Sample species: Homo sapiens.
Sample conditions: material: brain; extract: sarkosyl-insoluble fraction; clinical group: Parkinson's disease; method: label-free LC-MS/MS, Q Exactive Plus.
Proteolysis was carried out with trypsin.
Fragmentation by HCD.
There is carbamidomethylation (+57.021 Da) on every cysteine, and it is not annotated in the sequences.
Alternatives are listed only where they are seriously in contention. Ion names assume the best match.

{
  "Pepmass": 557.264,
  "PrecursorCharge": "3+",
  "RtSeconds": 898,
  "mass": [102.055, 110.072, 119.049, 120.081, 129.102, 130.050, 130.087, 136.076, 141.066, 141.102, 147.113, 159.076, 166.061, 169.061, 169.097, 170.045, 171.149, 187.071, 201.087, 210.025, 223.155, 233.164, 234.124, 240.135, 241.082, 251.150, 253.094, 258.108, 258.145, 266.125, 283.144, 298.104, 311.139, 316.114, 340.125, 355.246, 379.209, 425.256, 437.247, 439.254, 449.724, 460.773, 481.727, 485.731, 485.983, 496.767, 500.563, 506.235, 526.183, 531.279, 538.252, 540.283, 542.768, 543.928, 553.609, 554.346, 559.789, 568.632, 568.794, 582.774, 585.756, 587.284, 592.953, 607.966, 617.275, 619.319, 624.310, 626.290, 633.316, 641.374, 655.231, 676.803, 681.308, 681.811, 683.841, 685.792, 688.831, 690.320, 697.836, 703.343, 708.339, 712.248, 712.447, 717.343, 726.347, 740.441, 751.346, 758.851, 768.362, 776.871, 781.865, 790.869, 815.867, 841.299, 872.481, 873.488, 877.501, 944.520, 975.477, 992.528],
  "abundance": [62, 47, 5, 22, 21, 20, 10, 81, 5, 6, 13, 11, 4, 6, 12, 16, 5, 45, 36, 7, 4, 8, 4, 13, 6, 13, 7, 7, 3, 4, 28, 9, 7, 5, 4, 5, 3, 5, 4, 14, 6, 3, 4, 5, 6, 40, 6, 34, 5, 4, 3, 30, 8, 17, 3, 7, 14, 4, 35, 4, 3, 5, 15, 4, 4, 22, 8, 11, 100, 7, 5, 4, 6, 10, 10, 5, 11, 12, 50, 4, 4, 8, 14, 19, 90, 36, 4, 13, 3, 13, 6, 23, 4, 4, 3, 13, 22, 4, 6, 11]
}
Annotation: 102.055 is immonium E, 110.072 is immonium H, 141.066 is internal AS-H2O, 159.076 is internal AS, 169.061 is internal GE-H2O, 171.149 is a2+, 187.071 is internal GE, 201.087 is y2-H2O+, 240.135 is internal ASV-H2O, 253.094 is internal HD, 258.108 is y3-H2O+, 258.145 is internal ASV, 298.104 is internal GEE-H2O, 316.114 is internal GEE, 340.125 is internal HDS, 355.246 is b3+, 439.254 is b8++, 496.767 is b9++, 531.279 is b10-H2O++, 540.283 is b10++, 554.346 is b5+, 559.789 is b11-H2O++, 568.794 is b11++, 624.310 is b12-H2O++, 633.316 is b12++, 641.374 is b6+, 688.831 is b13-H2O++, 697.836 is b13++, 712.447 is a7+, 717.343 is b14-H2O++, 726.347 is b14++, 740.441 is b7+, 781.865 is b15-H2O++, 790.869 is b15++, 877.501 is b8+, 992.528 is b9+
Possible peptides:
  VVRQASVHDSGEEGEA (prob. 99%)
PTMs: none
Chemical formula: C67H108N22O28
Theoretical neutral mass: 1668.7703 Da
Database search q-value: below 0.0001
From protein: Protein phosphatase Slingshot homolog 3 (SSH3, Q8TE77)
Position in protein: 644-659
Precursor neutral mass: 1668.770 Da
Order not fixed by the main ion series: V1-R3, Q4-A5